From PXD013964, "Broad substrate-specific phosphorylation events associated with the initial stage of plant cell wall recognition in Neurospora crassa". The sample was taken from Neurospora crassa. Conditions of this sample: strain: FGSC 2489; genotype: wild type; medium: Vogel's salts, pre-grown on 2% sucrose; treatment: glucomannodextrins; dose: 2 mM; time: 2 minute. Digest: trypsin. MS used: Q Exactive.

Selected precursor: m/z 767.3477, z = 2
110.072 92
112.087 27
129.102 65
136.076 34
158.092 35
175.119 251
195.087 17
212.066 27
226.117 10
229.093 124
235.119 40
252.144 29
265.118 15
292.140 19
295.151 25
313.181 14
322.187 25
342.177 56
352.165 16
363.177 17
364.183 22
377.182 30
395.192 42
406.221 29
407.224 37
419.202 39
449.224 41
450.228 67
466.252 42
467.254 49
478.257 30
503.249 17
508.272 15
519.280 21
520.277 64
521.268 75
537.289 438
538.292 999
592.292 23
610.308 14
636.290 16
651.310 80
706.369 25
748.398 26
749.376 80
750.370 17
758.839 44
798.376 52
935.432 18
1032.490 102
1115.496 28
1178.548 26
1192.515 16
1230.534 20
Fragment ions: 175.119 y1 | 229.093 b2 | 1032.490 y8 | 110.072 Imm-H | 651.310 y5 | 342.177 b3 | 798.376 y6 | 758.839 parent-17^2 | 158.092 y1-17 | 136.076 Imm-Y | 212.066 b2-17 | 112.087 Imm-R-17 | 935.432 y7 | 1192.515 y9
Leading candidate: NNLC[Carbamidomethyl]PHFPEYSR (probable, 90%)
PTMs: carbamidomethylation on C4
Molecular formula: C67H96N20O20S
Mass error: -1.4 ppm
Intensity explained: 27%
Backbone bonds with an ion: 7 of 11
Observed mass: 1532.681 Da